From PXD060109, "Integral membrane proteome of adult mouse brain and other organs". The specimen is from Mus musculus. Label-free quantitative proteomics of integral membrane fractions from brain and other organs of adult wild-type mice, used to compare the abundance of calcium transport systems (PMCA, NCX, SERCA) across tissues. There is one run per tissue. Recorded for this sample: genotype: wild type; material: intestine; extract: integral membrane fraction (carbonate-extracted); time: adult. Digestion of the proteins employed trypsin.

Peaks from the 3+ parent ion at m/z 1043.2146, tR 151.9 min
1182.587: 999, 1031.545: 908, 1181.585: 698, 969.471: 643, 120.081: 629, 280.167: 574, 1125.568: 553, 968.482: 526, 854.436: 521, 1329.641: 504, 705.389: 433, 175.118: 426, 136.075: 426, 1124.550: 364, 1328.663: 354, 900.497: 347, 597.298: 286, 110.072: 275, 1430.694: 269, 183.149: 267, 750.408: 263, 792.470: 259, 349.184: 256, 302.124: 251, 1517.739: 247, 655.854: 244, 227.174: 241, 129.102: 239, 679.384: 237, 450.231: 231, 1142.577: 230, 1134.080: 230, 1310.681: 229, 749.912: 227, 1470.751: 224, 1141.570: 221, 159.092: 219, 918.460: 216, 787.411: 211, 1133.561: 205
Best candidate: LLGVM(+15.99)AWIMPISVALSTFGGVNGSLFTSSR
Estimated confidence: 90%
Could also be: none
Modified residues: oxidation on M5
Formula: C142H227N35O40S2
Precursor mass error: -0.8 ppm
Bond coverage: 13 of 29
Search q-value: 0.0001
Organism: Mus musculus
Measured neutral mass: 3126.622 Da
Residues the ladder does not order: G3-W7, P10-T17, G20-V21, G23-L25
Interpreted peaks:
1182.587 y12 iso1
1031.545 b9
1181.585 y12
120.081 imm. F
968.482 y9
854.436 y8
175.118 y1
1124.550 y11
1328.663 y13
900.497 b8
597.298 y5
349.184 y3
227.174 b2
450.231 y4
1310.681 b12-H2O
159.092 imm. W
787.411 b7